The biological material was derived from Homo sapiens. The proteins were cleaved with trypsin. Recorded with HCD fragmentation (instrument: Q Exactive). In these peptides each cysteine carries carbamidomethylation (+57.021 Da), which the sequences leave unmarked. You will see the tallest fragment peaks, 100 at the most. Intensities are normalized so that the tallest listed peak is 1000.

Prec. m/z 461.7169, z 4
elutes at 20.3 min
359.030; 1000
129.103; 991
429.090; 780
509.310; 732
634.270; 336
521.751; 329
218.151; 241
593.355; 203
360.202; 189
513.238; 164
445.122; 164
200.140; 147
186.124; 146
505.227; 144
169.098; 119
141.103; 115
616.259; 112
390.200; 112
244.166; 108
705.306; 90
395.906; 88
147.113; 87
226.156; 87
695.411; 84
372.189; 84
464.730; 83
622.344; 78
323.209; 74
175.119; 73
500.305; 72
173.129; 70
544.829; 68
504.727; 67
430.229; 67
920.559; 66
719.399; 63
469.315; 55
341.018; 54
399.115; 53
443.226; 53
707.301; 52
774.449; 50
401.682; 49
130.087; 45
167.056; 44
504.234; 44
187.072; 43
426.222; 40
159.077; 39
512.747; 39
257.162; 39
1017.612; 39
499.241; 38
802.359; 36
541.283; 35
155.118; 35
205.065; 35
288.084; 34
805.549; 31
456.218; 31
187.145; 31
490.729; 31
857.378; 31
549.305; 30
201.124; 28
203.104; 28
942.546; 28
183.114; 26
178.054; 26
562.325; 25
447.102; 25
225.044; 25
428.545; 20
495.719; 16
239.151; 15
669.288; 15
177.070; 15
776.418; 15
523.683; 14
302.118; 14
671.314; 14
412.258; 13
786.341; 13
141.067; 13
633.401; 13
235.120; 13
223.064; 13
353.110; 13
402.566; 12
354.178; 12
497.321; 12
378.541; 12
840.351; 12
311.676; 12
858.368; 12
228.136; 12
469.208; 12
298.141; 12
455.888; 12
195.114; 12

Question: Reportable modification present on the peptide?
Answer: Yes, this peptide has deamidation on N15.

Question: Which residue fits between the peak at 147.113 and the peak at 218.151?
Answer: That is a gap of 71.038, so it matches alanine (A) (residue mass 71.037).

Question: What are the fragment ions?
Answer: 147.11 = y1 +K; 218.15 = y2 +A; 390.20 = y4 +GD; 505.23 = y5 +N[+0.9840]; 634.27 = y6 +E; 705.31 = y7 +A; 802.36 = y8 +P; 401.68 = y8(2+); 186.12 = b2 +GK; 257.16 = b3 +A; 372.19 = b4 +D; 443.23 = b5 +A; 464.73 = b10(2+); 521.75 = b11(2+) +N; 129.10 = y1-H2O; 130.09 = y1-NH3; 200.14 = y2-H2O; 201.12 = y2-NH3; 616.26 = y6-H2O; 169.10 = b2-NH3; 239.15 = b3-H2O; 354.18 = b4-H2O; 456.22 = b10-NH3(2+); 512.75 = b11-H2O(2+); 513.24 = b11-NH3(2+); 288.08 = int(N[+0.9840]GD); 298.14 = int(PAE)

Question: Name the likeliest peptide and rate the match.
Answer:
1. GKADAGKEGNNPAEN[+0.9840]GDAK (confident)

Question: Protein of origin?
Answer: Non-histone chromosomal protein HMG-17 (HMGN2, P05204), residues 58 to 76.